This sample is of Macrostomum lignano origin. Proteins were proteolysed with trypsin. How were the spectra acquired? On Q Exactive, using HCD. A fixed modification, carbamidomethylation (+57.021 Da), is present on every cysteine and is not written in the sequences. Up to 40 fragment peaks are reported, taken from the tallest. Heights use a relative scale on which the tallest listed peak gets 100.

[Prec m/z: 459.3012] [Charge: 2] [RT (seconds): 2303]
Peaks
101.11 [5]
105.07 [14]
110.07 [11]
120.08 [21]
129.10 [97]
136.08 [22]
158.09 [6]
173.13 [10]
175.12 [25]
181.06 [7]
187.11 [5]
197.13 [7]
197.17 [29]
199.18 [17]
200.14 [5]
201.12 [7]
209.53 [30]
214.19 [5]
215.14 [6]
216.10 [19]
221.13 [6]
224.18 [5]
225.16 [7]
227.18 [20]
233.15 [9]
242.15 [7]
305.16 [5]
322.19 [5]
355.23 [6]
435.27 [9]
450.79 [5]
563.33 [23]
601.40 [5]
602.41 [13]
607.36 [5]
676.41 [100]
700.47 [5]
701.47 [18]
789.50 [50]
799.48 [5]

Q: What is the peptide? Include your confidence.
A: KILQLFR
How sure: firm

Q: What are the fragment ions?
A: 101.11 = a1, 120.08 = imm. F, 158.09 = y1-NH3, 175.12 = y1, 199.18 = int. IL-CO, 214.19 = a2, 224.18 = b2-H2O, 225.16 = b2-NH3, 227.18 = int. IL, 242.15 = int. LQ, 305.16 = y2-NH3, 322.19 = y2, 355.23 = int. ILQ, 435.27 = y3, 450.79 = p-NH3++, 563.33 = y4, 676.41 = y5, 789.50 = y6

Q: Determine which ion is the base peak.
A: Assignment for m/z 676.41: y5, i.e. the last 5 residues (LQLFR), charge 1+.